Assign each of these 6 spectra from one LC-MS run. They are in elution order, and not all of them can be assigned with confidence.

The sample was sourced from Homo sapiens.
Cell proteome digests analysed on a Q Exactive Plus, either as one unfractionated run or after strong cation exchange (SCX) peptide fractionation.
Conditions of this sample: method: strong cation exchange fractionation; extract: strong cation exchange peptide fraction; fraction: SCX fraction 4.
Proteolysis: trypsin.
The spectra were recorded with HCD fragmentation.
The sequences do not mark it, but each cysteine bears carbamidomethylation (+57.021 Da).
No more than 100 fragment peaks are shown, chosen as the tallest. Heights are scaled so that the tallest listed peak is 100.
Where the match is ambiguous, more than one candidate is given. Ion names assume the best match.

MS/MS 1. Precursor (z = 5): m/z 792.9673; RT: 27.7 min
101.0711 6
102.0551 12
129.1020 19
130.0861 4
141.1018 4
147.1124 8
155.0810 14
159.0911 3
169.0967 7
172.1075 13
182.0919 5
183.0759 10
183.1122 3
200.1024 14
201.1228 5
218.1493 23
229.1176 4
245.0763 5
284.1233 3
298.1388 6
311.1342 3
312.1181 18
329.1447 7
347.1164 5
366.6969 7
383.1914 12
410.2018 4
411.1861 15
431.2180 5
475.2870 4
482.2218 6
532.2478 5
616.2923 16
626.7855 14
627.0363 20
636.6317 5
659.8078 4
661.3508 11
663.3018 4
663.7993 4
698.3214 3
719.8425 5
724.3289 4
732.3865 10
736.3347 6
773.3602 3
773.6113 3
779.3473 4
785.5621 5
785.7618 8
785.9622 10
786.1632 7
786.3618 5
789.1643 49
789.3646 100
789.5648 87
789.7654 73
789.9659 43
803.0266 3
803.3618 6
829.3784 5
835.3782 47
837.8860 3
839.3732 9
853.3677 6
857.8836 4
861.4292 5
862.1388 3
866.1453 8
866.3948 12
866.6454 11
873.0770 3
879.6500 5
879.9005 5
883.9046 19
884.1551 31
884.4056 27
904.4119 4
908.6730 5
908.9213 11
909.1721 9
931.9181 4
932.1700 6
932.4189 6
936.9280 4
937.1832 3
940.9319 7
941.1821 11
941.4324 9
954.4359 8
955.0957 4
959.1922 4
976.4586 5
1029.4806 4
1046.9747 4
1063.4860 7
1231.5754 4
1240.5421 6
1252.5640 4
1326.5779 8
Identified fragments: [(147.1124, "y1"), (218.1493, "y2"), (475.2870, "y4"), (661.3508, "y6"), (732.3865, "y7"), (366.6969, "y7^2"), (861.4292, "y8"), (431.2180, "y8^2"), (976.4586, "y9"), (1063.4860, "y10"), (532.2478, "y10^2"), (1231.5754, "y12"), (616.2923, "y12^2"), (659.8078, "y13^2"), (724.3289, "y14^2"), (839.3732, "y16^2"), (1046.9747, "y20^2"), (698.3214, "y20^3"), (736.3347, "y21^3"), (779.3473, "y22^3"), (803.0266, "y23^3"), (1252.5640, "y24^2"), (835.3782, "y24^3"), (873.0770, "y25^3"), (954.4359, "y27^3"), (200.1024, "b2"), (329.1447, "b3"), (129.1020, "y1-H2O"), (130.0861, "y1-NH3"), (201.1228, "y2-NH3"), (182.0919, "b2-H2O"), (183.0759, "b2-NH3"), (311.1342, "b3-H2O"), (312.1181, "b3-NH3"), (410.2018, "b4-H2O"), (411.1861, "b4-NH3"), (482.2218, "b5-NH3"), (853.3677, "b8-NH3"), (1326.5779, "b12-NH3"), (663.3018, "b12-H2O^2"), (719.8425, "b13-H2O^2"), (101.0711, "a1"), (172.1075, "a2"), (789.1643, "p-H2O^5"), (789.3646, "p-NH3^5"), (141.1018, "int(PA-CO)"), (169.0967, "int(PA)"), (229.1176, "int(EV)"), (245.0763, "int(ED)"), (298.1388, "int(PAE)"), (102.0551, "imm E"), (663.7993, "b12-H2O^2 M+1"), (789.5648, "p-NH3^5 M+1"), (789.7654, "p-NH3^5 M+2"), (789.9659, "p-NH3^5 M+3"), (803.3618, "y23^3 M+1")]
Best match: QAEVANQETKEDLPAENGETKTEESPASDEAGEKEAK via the M+1 peak, 0.85
Share of listed intensity explained: 68%; Species: Homo sapiens; Residues the ladder does not order: Q1-A2, V4-K10, E11-D12, G18-K21, T22-E23, P26-A27, G32-E33, K34-E35

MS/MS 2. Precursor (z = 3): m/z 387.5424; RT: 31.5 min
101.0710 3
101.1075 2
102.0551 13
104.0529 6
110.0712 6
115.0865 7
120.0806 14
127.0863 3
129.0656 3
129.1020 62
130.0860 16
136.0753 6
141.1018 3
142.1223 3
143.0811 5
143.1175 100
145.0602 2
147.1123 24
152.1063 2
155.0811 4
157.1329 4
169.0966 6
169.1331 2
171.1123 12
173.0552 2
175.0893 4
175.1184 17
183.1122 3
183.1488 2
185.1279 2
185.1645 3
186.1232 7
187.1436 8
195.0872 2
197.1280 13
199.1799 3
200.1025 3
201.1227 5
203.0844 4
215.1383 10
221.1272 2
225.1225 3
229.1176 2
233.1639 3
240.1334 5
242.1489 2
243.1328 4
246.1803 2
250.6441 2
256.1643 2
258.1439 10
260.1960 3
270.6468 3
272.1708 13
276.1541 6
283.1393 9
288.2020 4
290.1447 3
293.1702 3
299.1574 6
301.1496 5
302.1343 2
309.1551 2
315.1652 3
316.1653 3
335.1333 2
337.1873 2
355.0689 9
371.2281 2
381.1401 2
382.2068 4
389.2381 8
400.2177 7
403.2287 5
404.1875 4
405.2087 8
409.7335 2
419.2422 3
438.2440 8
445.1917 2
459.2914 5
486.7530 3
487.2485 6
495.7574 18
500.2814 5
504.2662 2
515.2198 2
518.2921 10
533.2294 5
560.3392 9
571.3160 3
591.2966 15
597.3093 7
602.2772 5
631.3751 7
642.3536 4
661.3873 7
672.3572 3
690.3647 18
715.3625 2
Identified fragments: [(147.1123, "y1"), (276.1541, "y2"), (389.2381, "y3"), (504.2662, "y4"), (591.2966, "y5"), (690.3647, "y6"), (409.7335, "y7^2"), (438.2440, "y8^2"), (495.7574, "y9^2"), (171.1123, "b2"), (129.1020, "y1-H2O"), (130.0860, "y1-NH3"), (371.2281, "y3-H2O"), (672.3572, "y6-H2O"), (486.7530, "y9-H2O^2"), (143.1175, "a2"), (258.1439, "a3"), (301.1496, "int(N[Deamidated]GK)"), (302.1343, "int(VSD)"), (400.2177, "int(N[Deamidated]GKV)"), (445.1917, "int(SDLE)"), (101.1075, "imm K"), (102.0551, "imm E")]
Best match: GLN[Deamidated]GKVSDLEK, 0.99
Share of listed intensity explained: 48%; Species: Homo sapiens; Residues the ladder does not order: G1-L2

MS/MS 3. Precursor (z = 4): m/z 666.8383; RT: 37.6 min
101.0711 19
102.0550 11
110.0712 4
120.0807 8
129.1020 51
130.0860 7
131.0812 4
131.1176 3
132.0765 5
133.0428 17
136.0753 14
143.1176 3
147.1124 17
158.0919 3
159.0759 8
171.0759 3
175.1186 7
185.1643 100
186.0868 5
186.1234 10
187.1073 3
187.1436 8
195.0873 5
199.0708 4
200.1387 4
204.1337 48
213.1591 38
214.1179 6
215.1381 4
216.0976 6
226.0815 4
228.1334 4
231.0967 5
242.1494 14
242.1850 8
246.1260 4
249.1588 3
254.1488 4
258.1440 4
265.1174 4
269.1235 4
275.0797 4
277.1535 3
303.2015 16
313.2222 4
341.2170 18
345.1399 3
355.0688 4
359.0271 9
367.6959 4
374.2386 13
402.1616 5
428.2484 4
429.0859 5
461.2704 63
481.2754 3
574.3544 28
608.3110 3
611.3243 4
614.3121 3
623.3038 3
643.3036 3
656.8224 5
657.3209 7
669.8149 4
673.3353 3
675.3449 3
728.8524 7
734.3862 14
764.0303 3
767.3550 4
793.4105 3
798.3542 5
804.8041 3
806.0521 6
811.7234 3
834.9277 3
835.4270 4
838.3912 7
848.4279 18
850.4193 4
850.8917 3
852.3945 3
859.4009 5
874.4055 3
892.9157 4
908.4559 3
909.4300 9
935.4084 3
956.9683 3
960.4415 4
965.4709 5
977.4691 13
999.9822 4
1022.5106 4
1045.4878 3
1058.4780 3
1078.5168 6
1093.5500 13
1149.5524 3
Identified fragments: [(147.1124, "y1"), (204.1337, "y2"), (303.2015, "y3"), (374.2386, "y4"), (461.2704, "y5"), (574.3544, "y6"), (734.3862, "y7"), (367.6959, "y7^2"), (848.4279, "y8"), (977.4691, "y9"), (1078.5168, "y10"), (1149.5524, "y11"), (213.1591, "b2"), (341.2170, "b3"), (428.2484, "b4"), (614.3121, "b6"), (793.4105, "b15^2"), (908.4559, "b17^2"), (965.4709, "b18^2"), (1045.4878, "b19^2"), (764.0303, "b21^3"), (129.1020, "y1-H2O"), (130.0860, "y1-NH3"), (186.1234, "y2-H2O"), (187.1073, "y2-NH3"), (960.4415, "y9-NH3"), (909.4300, "y17-NH3^2"), (481.2754, "b5-H2O"), (834.9277, "b16-H2O^2"), (835.4270, "b16-NH3^2"), (956.9683, "b18-NH3^2"), (185.1643, "a2"), (313.2222, "a3"), (131.0812, "int(SA-CO)"), (158.0919, "int(NA-CO)"), (159.0759, "int(SA)"), (186.0868, "int(NA)"), (214.1179, "int(NV)"), (216.0976, "int(QS)"), (228.1334, "int(AVG)"), (231.0967, "int(TE)"), (242.1494, "int(IQ)"), (258.1440, "int(KE)"), (275.0797, "int(NC)"), (345.1399, "int(TEN)"), (402.1616, "int(QSAD)"), (101.0711, "imm Q"), (102.0550, "imm E"), (133.0428, "imm C(cam)")]
Best match: VIQSADSKTKENVNATENCISAVGK via the M+1 peak, 0.90
Share of listed intensity explained: 73%; Species: Homo sapiens; Residues the ladder does not order: V1-I2, A5-D6, S7-N14

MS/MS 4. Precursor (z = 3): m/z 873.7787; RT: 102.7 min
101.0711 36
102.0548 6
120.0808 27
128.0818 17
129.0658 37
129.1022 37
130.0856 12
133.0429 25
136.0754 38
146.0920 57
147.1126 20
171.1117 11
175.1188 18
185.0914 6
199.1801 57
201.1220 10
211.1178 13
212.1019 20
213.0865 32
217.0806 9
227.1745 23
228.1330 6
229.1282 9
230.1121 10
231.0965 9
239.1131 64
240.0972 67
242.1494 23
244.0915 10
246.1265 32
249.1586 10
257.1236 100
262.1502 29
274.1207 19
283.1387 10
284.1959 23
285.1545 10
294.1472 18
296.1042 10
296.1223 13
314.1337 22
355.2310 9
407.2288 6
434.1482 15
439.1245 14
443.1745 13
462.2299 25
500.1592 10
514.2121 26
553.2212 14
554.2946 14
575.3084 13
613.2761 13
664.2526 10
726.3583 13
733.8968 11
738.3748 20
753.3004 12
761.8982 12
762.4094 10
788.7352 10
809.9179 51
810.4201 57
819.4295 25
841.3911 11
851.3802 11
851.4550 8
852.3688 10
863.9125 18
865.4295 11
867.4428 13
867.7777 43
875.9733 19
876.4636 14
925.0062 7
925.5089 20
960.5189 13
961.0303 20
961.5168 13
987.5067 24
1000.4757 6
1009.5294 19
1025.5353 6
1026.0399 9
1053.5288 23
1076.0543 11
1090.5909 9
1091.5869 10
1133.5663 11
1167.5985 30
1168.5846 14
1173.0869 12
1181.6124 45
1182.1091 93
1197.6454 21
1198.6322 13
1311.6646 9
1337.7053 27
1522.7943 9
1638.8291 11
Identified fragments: [(175.1188, "y1"), (262.1502, "y2"), (462.2299, "y4"), (575.3084, "y5"), (738.3748, "y6"), (851.4550, "y7"), (1009.5294, "y9"), (1167.5985, "y11"), (1337.7053, "y13"), (1522.7943, "y15"), (819.4295, "y16^2"), (875.9733, "y17^2"), (925.5089, "y18^2"), (961.0303, "y19^2"), (1025.5353, "y20^2"), (1076.0543, "y21^2"), (1133.5663, "y22^2"), (1182.1091, "y23^2"), (257.1236, "b2"), (810.4201, "y16-H2O^2"), (867.4428, "y17-NH3^2"), (1173.0869, "y23-H2O^2"), (239.1131, "b2-H2O"), (240.0972, "b2-NH3"), (553.2212, "b5-NH3"), (753.3004, "b7-NH3"), (851.3802, "b8-H2O"), (852.3688, "b8-NH3"), (101.0711, "a1"), (229.1282, "a2"), (867.7777, "p-H2O^3"), (171.1117, "int(AV)"), (185.0914, "int(PD-CO)"), (213.0865, "int(PD)"), (217.0806, "int(DT)"), (228.1330, "int(GLG)"), (231.0965, "int(TE)"), (284.1959, "int(AVL)"), (296.1223, "int(PDT-H2O)"), (314.1337, "int(PDT)"), (443.1745, "int(PDTE)"), (514.2121, "int(PDTEA)"), (102.0548, "imm E"), (136.0754, "imm Y"), (1026.0399, "y20^2 M+1")]
Best match: QQPDTEAVLN[Deamidated]GKGLGTGTLYIAESR, 0.99
Share of listed intensity explained: 52%; Species: Homo sapiens; Residues the ladder does not order: G11-K12, G13-L14, G15-T16, G17-T18, A22-E23

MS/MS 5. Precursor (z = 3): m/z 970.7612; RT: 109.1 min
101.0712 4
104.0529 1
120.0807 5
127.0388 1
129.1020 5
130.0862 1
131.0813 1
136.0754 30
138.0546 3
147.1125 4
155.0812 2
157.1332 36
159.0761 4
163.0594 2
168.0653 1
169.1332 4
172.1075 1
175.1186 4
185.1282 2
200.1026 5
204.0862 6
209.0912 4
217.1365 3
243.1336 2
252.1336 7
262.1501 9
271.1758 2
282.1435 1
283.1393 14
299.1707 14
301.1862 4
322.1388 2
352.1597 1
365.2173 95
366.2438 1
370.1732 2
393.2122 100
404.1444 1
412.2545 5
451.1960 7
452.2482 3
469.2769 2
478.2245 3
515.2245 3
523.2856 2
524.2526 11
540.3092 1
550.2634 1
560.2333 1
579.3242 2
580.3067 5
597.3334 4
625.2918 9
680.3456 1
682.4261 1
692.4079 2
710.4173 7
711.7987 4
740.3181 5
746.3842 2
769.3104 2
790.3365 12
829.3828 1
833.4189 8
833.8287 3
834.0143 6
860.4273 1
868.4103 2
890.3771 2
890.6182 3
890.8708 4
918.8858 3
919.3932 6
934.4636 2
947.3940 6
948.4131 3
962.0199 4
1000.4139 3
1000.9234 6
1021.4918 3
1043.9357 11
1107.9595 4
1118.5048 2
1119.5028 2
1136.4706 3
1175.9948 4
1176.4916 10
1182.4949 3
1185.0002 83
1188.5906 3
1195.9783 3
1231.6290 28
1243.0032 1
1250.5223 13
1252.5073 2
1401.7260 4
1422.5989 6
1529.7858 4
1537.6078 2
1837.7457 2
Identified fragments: [(175.1186, "y1"), (262.1501, "y2"), (478.2245, "y4"), (625.2918, "y5"), (740.3181, "y6"), (868.4103, "y7"), (1118.5048, "y9"), (1422.5989, "y12"), (711.7987, "y12^2"), (1537.6078, "y13"), (769.3104, "y13^2"), (833.8287, "y14^2"), (890.3771, "y15^2"), (918.8858, "y16^2"), (1000.4139, "y17^2"), (1043.9357, "y18^2"), (1107.9595, "y19^2"), (1136.4706, "y20^2"), (1185.0002, "y21^2"), (1250.5223, "y22^2"), (1175.9948, "y21-H2O^2"), (1176.4916, "y21-NH3^2"), (209.0912, "b2-NH3"), (393.2122, "b4-NH3"), (524.2526, "b5-NH3"), (101.0712, "a1"), (155.0812, "int(PG)"), (157.1332, "int(AI-CO)"), (185.1282, "int(AI)"), (243.1336, "int(LE)"), (283.1393, "int(PGQ)"), (370.1732, "int(PGQS)"), (104.0529, "imm M"), (120.0807, "imm F"), (136.0754, "imm Y"), (890.8708, "y15^2 M+1"), (919.3932, "y16^2 M+1"), (1000.9234, "y17^2 M+1"), (1119.5028, "y9 M+1")]
Best match: QPAIMPGQSYGLEDGSCSYKDFSESR via the M+1 peak, 0.80; alternatively Q[Deamidated]PAIMPGQSYGLEDGSCSYKDFSESR, 0.10
Species: Homo sapiens
Another precursor seems to contribute: QAVLGAGLPISTPCTTINK, 2+, precursor 971.03. Ions: y1 147.1125, b2 200.1026, b3 299.1707, b4 412.2545, b5 469.2769, b6 540.3092, b7 597.3334, b8 710.4173, y7 833.4189, y8 934.4636, y9 1021.4918, y11 1231.6290, y15 1529.7858

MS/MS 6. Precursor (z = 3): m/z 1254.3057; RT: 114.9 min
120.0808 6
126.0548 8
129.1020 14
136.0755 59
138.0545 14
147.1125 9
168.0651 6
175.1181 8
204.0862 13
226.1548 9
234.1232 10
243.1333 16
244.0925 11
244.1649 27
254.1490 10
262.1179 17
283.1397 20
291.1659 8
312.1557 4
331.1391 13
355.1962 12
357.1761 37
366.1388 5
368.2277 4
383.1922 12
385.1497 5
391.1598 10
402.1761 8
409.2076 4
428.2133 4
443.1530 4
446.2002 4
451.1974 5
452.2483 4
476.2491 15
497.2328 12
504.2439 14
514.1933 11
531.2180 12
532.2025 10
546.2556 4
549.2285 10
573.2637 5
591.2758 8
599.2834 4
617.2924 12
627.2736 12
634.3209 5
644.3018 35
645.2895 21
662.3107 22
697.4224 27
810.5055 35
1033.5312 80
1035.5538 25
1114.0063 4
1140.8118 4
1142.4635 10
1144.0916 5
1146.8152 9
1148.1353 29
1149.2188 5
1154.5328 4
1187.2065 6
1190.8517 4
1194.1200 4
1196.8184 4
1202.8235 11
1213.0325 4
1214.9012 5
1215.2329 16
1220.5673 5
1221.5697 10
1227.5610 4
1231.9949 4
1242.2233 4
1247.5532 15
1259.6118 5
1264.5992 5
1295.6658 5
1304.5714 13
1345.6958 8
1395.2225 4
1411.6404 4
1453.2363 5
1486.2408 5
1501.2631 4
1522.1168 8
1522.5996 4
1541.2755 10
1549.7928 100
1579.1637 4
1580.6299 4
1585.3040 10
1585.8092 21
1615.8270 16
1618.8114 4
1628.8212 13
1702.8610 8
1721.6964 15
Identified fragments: [(147.1125, "y1"), (697.4224, "y7"), (810.5055, "y8"), (1194.1200, "y24^2"), (1345.6958, "y27^2"), (1395.2225, "y28^2"), (1501.2631, "y30^2"), (1549.7928, "y31^2"), (1585.3040, "y32^2"), (1628.8212, "y33^2"), (243.1333, "b2"), (357.1761, "b3"), (504.2439, "b4"), (591.2758, "b5"), (662.3107, "b6"), (1220.5673, "b24^2"), (129.1020, "y1-H2O"), (1541.2755, "y31-NH3^2"), (573.2637, "b5-H2O"), (644.3018, "b6-H2O"), (645.2895, "b6-NH3"), (1154.5328, "b11-NH3"), (476.2491, "a4"), (634.3209, "a6"), (283.1397, "int(PAN)"), (312.1557, "int(PDV)"), (355.1962, "int(PSGI)"), (391.1598, "int(ENF)"), (409.2076, "int(PPDV)"), (452.2483, "int(PPSGI)"), (120.0808, "imm F"), (1585.8092, "y32^2 M+1")]
Best match: IENFSAPPDVTTTTSSSSSSSSIRPANIDLPPSGIVK via the M+1 peak, 0.90
Share of listed intensity explained: 42%; Species: Homo sapiens; Residues the ladder does not order: I1-E2, P8-D9, T14-R24, P25-D29, P31-V36